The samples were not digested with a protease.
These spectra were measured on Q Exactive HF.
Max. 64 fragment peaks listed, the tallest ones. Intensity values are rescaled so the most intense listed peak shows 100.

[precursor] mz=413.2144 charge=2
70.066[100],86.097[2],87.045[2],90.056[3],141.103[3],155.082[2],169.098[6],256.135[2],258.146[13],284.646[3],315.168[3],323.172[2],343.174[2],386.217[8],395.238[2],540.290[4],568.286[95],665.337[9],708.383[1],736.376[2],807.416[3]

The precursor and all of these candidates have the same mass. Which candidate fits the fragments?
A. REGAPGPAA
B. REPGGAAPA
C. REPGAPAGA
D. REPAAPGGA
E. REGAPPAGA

Choice A, REGAPGPAA. Per candidate, the matched b and y ions number 9 for A, 5 for B, 4 for C, 2 for D and 5 for E.

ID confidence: 99%
Peak assignments: 70.07: immonium P | 90.06: y1 | 141.10: internal-AP-CO | 155.08: internal-PG | 169.10: internal-AP | 256.14: b5 2+ | 258.15: y3 | 284.65: b6 2+ | 315.17: y4 | 323.17: internal-APGP | 343.17: b3 | 540.29: a6 | 568.29: b6 | 665.34: b7 | 708.38: a8 | 736.38: b8